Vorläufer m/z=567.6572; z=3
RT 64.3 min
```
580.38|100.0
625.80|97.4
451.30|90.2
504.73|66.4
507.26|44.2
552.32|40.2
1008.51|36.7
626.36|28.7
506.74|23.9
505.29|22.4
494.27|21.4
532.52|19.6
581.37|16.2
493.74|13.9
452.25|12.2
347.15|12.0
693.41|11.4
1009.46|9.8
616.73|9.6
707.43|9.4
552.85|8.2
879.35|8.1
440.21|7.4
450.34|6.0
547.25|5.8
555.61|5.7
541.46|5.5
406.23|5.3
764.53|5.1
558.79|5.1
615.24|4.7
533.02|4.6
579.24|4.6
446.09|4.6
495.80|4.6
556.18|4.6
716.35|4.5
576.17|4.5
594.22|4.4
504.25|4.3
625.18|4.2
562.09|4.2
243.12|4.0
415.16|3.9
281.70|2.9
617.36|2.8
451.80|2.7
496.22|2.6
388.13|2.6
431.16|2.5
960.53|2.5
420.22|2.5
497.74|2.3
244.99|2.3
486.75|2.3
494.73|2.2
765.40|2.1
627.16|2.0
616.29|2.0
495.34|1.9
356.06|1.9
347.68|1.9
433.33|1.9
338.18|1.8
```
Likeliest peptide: [TMTpro]-TTSLGDELEK[TMTpro]
Certainty: very strong
Calculated mass: 1699.9489 Da
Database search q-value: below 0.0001
From protein: NACHT domain-containing protein (KY5_5714c, A0A291QGJ9)
Position in protein: 170-179
Assignments: 347.15 y3 2+, 406.23 b1, 433.33 y1-H2O, 440.21 b6 2+, 451.30 y1, 497.74 y6 2+, 504.73 b7 2+, 507.26 b2, 552.32 b8-H2O 2+, 580.38 y2, 581.37 y2 isotope, 616.73 b9-H2O 2+, 625.80 b9 2+, 693.41 y3, 707.43 b4, 764.53 b5, 765.40 b5 isotope, 879.35 b6, 1008.51 b7, 1009.46 b7 isotope

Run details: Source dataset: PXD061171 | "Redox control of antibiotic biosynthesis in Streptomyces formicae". The sample analysed here came from Streptomyces formicae. Sample details: material: whole-cell biomass; medium: SFM agar; time: 5 days growth. Digestion enzyme: trypsin. The instrument in this experiment was Orbitrap Eclipse; ions were fragmented by CID. Fragment m/z values are accurate only to about 0.5.